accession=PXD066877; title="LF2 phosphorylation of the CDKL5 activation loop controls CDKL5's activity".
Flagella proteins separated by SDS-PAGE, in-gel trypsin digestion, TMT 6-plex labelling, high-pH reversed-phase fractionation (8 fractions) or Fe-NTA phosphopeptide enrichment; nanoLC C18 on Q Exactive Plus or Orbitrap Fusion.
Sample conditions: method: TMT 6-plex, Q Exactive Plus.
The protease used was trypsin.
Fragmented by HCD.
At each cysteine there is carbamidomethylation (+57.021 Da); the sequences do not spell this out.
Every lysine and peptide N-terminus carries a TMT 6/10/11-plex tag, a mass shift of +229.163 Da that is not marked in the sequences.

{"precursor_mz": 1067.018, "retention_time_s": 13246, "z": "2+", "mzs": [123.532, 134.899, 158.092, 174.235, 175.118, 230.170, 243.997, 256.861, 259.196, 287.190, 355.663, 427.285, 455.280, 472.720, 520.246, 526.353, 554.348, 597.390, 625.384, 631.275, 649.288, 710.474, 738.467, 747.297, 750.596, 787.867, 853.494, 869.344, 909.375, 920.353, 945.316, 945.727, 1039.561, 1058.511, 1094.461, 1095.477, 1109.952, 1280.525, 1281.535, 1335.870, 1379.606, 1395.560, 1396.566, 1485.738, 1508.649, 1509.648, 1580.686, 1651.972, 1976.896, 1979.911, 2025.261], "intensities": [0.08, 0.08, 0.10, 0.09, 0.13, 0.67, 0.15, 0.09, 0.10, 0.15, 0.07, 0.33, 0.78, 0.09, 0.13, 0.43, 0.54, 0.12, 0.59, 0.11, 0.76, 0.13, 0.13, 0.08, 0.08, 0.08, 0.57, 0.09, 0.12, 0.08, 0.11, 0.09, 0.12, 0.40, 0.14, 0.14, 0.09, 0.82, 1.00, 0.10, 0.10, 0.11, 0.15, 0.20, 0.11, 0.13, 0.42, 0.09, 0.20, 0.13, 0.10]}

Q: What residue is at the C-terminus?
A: Residue: arginine (R).

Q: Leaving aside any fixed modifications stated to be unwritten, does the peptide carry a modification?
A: Negative.

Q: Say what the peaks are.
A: y1-NH3 (158.092); y1 (175.118); tag ion (230.170); a1 (259.196); b1 (287.190); a3 (427.285); b3 (455.280); y6 (520.246); a4 (526.353); b4 (554.348); a5 (597.390); b5 (625.384); y7-H2O (631.275); y7 (649.288); a6 (710.474); b6 (738.467); b7 (853.494); b9 (1039.561); y12 (1094.461); y14 (1280.525); y14 13C (1281.535); y15 (1395.560); y15 13C (1396.566); y16 (1508.649); y16 13C (1509.648)

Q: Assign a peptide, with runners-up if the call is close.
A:
  GPAVALDGESVGSDESGSGGR | very strong, 99%

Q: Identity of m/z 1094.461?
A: At m/z 1094.461 the ion is y12, which denotes the last 12 residues (SVGSDESGSGGR), charge 1+.

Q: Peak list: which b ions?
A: b1, b3, b4, b5, b6, b7 and b9.

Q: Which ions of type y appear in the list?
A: y1, y6, y7, y12, y14, y15 and y16.

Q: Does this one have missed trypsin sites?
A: Missed sites: 0.